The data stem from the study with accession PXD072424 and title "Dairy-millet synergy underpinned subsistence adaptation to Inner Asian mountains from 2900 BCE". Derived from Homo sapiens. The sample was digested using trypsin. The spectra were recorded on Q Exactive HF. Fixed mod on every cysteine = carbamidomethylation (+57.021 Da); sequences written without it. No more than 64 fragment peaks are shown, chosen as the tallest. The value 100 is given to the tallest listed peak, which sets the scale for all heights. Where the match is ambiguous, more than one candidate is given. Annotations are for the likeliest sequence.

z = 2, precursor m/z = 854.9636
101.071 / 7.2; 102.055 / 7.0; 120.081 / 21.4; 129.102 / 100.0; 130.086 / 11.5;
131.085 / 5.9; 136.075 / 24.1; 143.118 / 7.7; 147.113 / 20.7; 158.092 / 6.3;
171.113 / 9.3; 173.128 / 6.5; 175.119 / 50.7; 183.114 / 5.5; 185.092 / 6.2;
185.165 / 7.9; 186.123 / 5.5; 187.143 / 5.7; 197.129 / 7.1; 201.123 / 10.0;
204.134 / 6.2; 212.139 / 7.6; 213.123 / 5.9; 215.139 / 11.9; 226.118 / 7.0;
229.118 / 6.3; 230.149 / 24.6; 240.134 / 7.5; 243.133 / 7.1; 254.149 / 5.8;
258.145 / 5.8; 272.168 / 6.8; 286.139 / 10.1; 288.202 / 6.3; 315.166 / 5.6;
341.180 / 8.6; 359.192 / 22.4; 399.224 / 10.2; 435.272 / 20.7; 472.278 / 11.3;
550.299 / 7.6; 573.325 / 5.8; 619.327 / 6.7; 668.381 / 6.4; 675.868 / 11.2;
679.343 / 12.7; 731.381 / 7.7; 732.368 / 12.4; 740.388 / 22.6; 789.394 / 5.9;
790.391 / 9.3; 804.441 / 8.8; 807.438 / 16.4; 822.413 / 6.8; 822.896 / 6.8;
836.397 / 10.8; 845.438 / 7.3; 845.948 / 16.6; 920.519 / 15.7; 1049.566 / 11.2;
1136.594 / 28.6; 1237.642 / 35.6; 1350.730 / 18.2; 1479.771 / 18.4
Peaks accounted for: y1 = 175.12; y2 = 288.20; y3 = 435.27; y4 = 550.30; y5 = 679.34; y6 = 807.44; y7 = 920.52; y8 = 1049.57; y9 = 1136.59; y10 = 1237.64; y10^2+ = 619.33; y11 = 1350.73; y11^2+ = 675.87; y12 = 1479.77; y12^2+ = 740.39; y13^2+ = 804.44; b2 = 230.15; b3 = 359.19; b4 = 472.28; b5 = 573.33; b7 = 789.39; y1-NH3 = 158.09; y12-H2O^2+ = 731.38; b2-H2O = 212.14; b2-NH3 = 213.12; b3-H2O = 341.18; p-H2O^2+ = 845.95; int. LT-CO = 187.14; int. LT-H2O = 197.13; int. LT = 215.14; int. KE-H2O = 240.13; int. EL = 243.13; int. KE = 258.15; imm. E = 102.06; imm. F = 120.08
First choice: TKELTSELKEN[Deamidated]FIR [secure]
PTMs: deamidation on N11; Formula: C75H125N19O26; Monoisotopic mass: 1707.9043 Da; Precursor error: +4.9 ppm; Bonds covered: 13 of 13; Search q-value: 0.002; From protein: Neutrophil gelatinase-associated lipocalin (LCN2, P80188); Position in protein: 161-174; Taxon: Homo sapiens; Stretches of unproven order: none